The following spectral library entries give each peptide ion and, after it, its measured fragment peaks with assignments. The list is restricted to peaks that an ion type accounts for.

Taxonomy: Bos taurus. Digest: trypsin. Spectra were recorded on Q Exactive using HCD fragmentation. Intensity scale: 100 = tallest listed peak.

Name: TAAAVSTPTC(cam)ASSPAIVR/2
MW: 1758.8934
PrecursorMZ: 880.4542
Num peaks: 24
173.092 6 b_2+
175.119 5 y_1+
226.119 2 b_3-H2O+
244.129 17 b_3+
274.187 3 y_2+
287.171 4 a_4+
297.156 7 b_4-H2O+
313.188 3 int. AAAV
315.166 32 b_4+
369.215 5 int. SPAI
396.226 6 b_5-H2O+
483.260 3 b_6-H2O+
555.362 7 y_5+
579.802 11 y_11++
584.305 7 b_7-H2O+
630.327 4 y_12++
642.393 4 y_6+
729.428 7 y_7+
1013.479 7 b_11-H2O+
1158.595 100 y_11+
1259.643 18 y_12+
1346.675 54 y_13+
1445.750 9 y_14+
1516.779 2 y_15+
Est. probability: 99%

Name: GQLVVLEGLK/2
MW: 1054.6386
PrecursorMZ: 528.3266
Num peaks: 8
147.112 40 y_1+
169.061 40 b_2-NH3+
186.087 97 b_2+
299.172 28 b_3+
559.340 19 y_5+
658.412 73 y_6+
757.480 100 y_7+
870.563 86 y_8+
Est. probability: 99%